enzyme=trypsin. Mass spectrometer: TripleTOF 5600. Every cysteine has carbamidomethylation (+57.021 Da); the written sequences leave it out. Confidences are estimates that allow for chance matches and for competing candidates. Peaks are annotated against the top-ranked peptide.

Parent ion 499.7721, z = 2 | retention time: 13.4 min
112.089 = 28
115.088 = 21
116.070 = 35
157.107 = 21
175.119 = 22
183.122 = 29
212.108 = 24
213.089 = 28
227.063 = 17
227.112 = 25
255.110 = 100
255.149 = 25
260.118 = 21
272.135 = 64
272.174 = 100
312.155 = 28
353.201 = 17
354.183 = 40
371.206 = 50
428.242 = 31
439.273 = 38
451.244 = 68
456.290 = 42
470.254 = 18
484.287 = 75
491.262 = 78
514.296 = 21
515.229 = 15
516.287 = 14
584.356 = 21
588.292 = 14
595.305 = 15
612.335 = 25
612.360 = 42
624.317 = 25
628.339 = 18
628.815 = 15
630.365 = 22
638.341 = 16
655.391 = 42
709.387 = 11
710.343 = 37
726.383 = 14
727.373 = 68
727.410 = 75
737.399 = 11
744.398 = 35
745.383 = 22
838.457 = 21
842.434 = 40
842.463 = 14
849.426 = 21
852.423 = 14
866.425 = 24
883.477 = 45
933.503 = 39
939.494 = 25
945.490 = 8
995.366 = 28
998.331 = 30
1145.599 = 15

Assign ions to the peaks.
116.070 (y1) | 272.174 (y2) | 628.339 (y5) | 727.410 (y6) | 842.434 (y7) | 272.135 (b2) | 371.206 (b3) | 484.287 (b4) | 612.335 (b5) | 727.373 (b6) | 883.477 (b7) | 255.149 (y2-NH3) | 709.387 (y6-H2O) | 255.110 (b2-NH3) | 354.183 (b3-NH3) | 710.343 (b6-NH3) | 456.290 (a4) | 491.262 (p-NH3^2+)

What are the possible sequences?
RDVLQDRP
Assignment confidence: 99%

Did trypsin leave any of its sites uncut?
It contains 1, located after R1.

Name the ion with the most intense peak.
Ion y2 is the peak at m/z 272.174: the last 2 residues (RP), charge 1+.